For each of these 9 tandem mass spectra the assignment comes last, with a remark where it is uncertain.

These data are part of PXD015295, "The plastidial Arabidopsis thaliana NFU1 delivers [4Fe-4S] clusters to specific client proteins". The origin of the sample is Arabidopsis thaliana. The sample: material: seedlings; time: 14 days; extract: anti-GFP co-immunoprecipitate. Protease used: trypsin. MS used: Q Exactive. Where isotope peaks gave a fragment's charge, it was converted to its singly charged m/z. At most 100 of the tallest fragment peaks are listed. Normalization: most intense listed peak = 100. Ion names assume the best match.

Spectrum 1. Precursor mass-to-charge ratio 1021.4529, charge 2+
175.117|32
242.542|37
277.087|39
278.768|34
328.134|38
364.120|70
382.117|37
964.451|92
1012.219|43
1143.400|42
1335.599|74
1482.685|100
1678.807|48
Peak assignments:
175.117,y1 +R
964.451,y9
1335.599,y13
1482.685,y14 +F
1678.807,y16 +PV
277.087,b2 +M[Oxidation]E
364.120,b3 +S
Top hit: M[Oxidation]ESPVFGEGQGQGQSQGFR, high, 90%

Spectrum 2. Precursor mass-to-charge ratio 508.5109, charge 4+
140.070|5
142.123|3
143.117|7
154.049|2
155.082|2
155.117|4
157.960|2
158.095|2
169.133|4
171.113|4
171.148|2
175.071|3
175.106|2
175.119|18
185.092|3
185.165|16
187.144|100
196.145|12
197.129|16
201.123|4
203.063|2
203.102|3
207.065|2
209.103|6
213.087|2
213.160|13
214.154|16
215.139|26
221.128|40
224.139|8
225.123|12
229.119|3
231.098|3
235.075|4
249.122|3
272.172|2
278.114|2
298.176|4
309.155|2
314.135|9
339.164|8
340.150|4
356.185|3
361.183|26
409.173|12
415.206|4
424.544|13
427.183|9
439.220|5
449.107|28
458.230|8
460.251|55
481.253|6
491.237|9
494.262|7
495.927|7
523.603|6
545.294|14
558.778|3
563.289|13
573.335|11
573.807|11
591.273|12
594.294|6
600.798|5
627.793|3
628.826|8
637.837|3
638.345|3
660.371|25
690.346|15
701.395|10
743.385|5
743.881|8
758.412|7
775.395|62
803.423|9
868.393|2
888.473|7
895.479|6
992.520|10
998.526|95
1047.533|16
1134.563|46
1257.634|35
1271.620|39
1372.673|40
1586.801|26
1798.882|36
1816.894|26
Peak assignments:
175.119,y1 +R
272.172,y2 +P
1047.533,y10
1134.563,y11 +S
1271.620,y12 +H
424.544,y12+++
1372.673,y13 +T
458.230,y13+++
743.385,y14++ +L
495.927,y14+++
1586.801,y15 +T
563.289,y16+++ +T
1816.894,y17 +E
215.139,b2 +TL
158.095,y1-NH3
558.778,y11-H2O++
1798.882,y17-H2O
197.129,b2-H2O
187.144,a2
743.881,y14++ isotope
Top hit: TLETTLTHSSGPASYGRPR, very high, 99%

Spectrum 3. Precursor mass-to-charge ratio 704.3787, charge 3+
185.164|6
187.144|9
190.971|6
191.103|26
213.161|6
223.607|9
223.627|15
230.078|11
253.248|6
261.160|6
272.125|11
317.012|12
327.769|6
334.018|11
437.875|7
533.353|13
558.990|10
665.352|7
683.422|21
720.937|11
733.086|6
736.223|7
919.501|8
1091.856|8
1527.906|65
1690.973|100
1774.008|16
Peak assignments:
683.422,y6
533.353,y9++ +RLI
720.937,y12++ +FLD
1527.906,y13 +S
1690.973,y14 +Y
919.501,y15++ +M[Oxidation]
272.125,b3 +GDV
1774.008,y15-CH4SO
261.160,internal FL
Top hit: GDVM[Oxidation]YSFLDRLINLALPR picked at isotope +2, high, 90%

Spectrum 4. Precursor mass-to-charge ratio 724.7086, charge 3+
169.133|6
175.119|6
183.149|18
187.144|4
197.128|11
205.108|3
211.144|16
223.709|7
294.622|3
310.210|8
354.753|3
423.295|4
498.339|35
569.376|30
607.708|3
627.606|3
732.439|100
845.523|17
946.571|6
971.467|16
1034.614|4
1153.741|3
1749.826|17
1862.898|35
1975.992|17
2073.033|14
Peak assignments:
175.119,y1 +R
498.339,y4 +PLI
569.376,y5 +A
732.439,y6 +Y
845.523,y7 +L
946.571,y8 +T
1749.826,y15
1862.898,y16 +I
1975.992,y17 +I
2073.033,y18 +P
197.128,b2 +VP
310.210,b3 +I
423.295,b4 +I
169.133,a2
183.149,internal PI-CO
211.144,internal PI
Top hit: VPIIC[Carbamidomethyl]TGNDFSTLYAPLIR + a sodium ion in place of a proton (+21.982 Da) (site open), high, 90%

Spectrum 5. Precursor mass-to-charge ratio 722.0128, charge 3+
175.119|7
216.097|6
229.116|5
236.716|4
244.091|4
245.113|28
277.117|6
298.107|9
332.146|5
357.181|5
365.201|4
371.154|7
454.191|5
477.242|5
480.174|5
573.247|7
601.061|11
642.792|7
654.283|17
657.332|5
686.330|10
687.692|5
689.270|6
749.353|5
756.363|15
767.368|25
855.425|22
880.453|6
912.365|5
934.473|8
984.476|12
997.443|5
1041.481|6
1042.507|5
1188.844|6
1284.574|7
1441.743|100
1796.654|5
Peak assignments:
298.107,y2 +C[Trioxidation]K
654.283,y5 +REA
767.368,y6 +I
880.453,y7 +I
244.091,b2 +NE
756.363,b7
855.425,b8 +V
984.476,b9 +E
1041.481,b10 +G
1284.574,b12 +NE
642.792,b12++
480.174,y4-H2O
749.353,y6-H2O
216.097,a2
Top hit: NEGRDLAVEGNEIIREAC[Trioxidation]K, high, 85%

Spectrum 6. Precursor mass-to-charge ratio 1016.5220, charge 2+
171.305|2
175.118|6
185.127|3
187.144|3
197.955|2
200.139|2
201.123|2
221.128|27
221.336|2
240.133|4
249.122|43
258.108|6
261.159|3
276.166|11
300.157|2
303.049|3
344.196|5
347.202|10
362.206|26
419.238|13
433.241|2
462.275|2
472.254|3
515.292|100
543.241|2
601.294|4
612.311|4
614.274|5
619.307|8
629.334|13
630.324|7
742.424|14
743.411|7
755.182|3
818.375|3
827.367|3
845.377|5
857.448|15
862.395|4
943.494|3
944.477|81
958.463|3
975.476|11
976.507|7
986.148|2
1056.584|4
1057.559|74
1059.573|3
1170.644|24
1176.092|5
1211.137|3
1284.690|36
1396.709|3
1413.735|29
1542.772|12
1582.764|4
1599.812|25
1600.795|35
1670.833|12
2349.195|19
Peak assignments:
175.118,y1 +R
276.166,y2 +T
347.202,y3 +A
515.292,y5 +PA
629.334,y6 +N
742.424,y7 +L
857.448,y8 +N[Deamidated]
944.477,y9 +S
1057.559,y10 +L
1170.644,y11 +L
1284.690,y12 +N
1413.735,y13 +E
1542.772,y14 +E
1670.833,y16 +AG
249.122,b2 +TF
362.206,b3 +L
433.241,b4 +A
619.307,b6 +GE
862.395,b8 +EN
975.476,b9 +L
612.311,y6-NH3
1396.709,y13-NH3
1582.764,y15-NH3
344.196,b3-H2O
472.254,b5-H2O
601.294,b6-H2O
221.128,a2
185.127,internal LA
201.123,internal LS
240.133,internal PAA
258.108,internal AGE
261.159,internal FL
Top hit: TFLAGEENLLSN[Deamidated]LNPAATR, high, 95%

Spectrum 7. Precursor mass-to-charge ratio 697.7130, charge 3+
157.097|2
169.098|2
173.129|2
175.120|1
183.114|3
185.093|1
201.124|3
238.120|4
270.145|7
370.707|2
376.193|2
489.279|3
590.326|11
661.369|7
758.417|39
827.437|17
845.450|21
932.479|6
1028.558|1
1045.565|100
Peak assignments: no assignments
Top hit: no confident match

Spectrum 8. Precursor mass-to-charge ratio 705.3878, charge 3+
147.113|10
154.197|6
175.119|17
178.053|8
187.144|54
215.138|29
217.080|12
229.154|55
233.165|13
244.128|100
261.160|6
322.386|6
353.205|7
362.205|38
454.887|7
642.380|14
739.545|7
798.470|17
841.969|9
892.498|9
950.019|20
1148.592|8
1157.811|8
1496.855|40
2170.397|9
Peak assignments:
175.119,y1 +R
1496.855,y13
798.470,y14++ +V
841.969,y15++ +S
892.498,y16++ +T
950.019,y17++ +D
215.138,b2 +TI
187.144,a2
Top hit: TIDTSVISPPQSQILTTRR picked at isotope +1, high, 90%

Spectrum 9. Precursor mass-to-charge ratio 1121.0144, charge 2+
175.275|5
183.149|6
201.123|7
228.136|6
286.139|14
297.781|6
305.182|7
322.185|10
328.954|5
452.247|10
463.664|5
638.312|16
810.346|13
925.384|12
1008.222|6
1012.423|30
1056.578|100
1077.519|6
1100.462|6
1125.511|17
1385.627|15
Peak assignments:
305.182,y3 +TGK
452.247,y4 +F
638.312,y6 +GE
925.384,y9 +DGN[Deamidated]
1012.423,y10 +S
1125.511,y11 +L
1385.627,y13 +M[Oxidation]L
286.139,b3 +DLG
201.123,a2
228.136,internal IN
Top hit: DLGINDEVM[Oxidation]LLSDGN[Deamidated]GEFTGK, high, 85%